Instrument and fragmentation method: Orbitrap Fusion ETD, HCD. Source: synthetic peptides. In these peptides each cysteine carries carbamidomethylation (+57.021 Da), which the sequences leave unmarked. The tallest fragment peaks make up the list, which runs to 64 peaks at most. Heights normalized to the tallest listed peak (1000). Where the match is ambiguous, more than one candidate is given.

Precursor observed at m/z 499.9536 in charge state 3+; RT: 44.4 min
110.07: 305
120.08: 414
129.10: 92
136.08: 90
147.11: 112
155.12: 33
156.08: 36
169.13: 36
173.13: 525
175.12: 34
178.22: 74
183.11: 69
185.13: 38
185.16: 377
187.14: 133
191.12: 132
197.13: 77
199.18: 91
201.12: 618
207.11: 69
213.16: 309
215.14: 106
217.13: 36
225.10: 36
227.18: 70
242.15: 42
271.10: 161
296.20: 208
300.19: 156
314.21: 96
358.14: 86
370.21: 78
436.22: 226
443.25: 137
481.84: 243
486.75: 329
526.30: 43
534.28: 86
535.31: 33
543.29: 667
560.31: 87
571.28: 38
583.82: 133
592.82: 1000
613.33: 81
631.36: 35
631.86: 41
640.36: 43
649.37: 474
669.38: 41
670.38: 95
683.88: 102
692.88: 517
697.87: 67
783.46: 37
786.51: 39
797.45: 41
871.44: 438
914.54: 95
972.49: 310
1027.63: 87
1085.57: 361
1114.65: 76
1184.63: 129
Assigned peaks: [(271.10, "y2"), (358.14, "y3"), (871.44, "y7"), (436.22, "y7++"), (972.49, "y8"), (486.75, "y8++"), (1085.57, "y9"), (543.29, "y9++"), (1184.63, "y10"), (592.82, "y10++"), (649.37, "y11++"), (692.88, "y12++"), (201.12, "b2"), (314.21, "b3"), (1027.63, "b9"), (534.28, "y9-H2O++"), (583.82, "y10-H2O++"), (640.36, "y11-H2O++"), (683.88, "y12-H2O++"), (183.11, "b2-H2O"), (296.20, "b3-H2O"), (173.13, "a2"), (185.16, "int. IV-CO"), (187.14, "int. LT-CO"), (197.13, "int. LT-H2O"), (213.16, "int. IV"), (215.14, "int. LT"), (225.10, "int. SH"), (300.19, "int. SIV"), (110.07, "imm. H"), (120.08, "imm. F")]
Proposed peptide: LSIVLTPRFLSHD, high
Modifications: none
Formula: C69H112N18O19
Theoretical neutral mass: 1496.8351 Da
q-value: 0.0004
Order not fixed by the main ion series: P7-F9, H12-D13